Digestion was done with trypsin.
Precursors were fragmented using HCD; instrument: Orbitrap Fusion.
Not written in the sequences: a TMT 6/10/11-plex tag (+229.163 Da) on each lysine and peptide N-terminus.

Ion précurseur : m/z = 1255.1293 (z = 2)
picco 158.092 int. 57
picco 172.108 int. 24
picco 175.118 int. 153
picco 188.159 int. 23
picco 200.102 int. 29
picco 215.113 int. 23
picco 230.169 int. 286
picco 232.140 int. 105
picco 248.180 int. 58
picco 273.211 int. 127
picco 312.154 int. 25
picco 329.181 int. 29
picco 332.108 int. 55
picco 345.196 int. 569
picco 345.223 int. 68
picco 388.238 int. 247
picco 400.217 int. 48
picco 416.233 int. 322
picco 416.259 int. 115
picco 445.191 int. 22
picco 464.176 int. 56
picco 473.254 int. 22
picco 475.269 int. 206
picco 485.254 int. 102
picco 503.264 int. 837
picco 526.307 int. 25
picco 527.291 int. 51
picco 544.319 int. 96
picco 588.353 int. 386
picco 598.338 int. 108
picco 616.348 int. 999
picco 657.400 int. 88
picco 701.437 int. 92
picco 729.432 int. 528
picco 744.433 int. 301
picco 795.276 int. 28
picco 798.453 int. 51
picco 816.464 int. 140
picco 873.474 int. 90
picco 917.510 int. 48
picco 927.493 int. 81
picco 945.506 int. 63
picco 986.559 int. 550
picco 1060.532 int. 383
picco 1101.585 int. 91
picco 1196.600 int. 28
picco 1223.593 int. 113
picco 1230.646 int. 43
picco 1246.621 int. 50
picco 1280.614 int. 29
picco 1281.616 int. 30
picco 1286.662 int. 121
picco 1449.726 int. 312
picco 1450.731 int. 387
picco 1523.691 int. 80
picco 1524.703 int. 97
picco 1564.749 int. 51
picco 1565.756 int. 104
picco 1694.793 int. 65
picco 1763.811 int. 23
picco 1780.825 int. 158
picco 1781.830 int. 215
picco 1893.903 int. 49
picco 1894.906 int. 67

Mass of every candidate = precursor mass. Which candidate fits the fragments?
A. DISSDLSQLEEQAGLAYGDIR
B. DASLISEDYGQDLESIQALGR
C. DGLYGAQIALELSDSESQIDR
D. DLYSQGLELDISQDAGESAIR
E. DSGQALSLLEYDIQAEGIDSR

B, namely DASLISEDYGQDLESIQALGR.

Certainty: confident, 99%
Explained peaks:
y1-NH3	158.092
int(QA-CO)	172.108
y1	175.118
int(QA)	200.102
y2-NH3	215.113
intact tag	230.169
y2	232.140
int(SIQ)	329.181
int(SED)	332.108
b1	345.196
y3	345.223
a2	388.238
int(SIQA)	400.217
b2	416.233
y4	416.259
int(ISED)	445.191
int(DYGQ)	464.176
a3	475.269
b3-H2O	485.254
b3	503.264
y5-NH3	527.291
y5	544.319
a4	588.353
b4-H2O	598.338
b4	616.348
y6	657.400
a5	701.437
b5	729.432
y7	744.433
b6-H2O	798.453
b6	816.464
y8	873.474
a7	917.510
b7-H2O	927.493
b7	945.506
y9	986.559
b8	1060.532
y10	1101.585
b9	1223.593
prec-NH3^2	1246.621
b10	1280.614
b10 13C	1281.616
y12	1286.662
y13	1449.726
y13 13C	1450.731
b12	1523.691
b12 13C	1524.703
y14	1564.749
y16-NH3	1763.811
y16	1780.825
y16 13C	1781.830
y17	1893.903
y17 13C	1894.906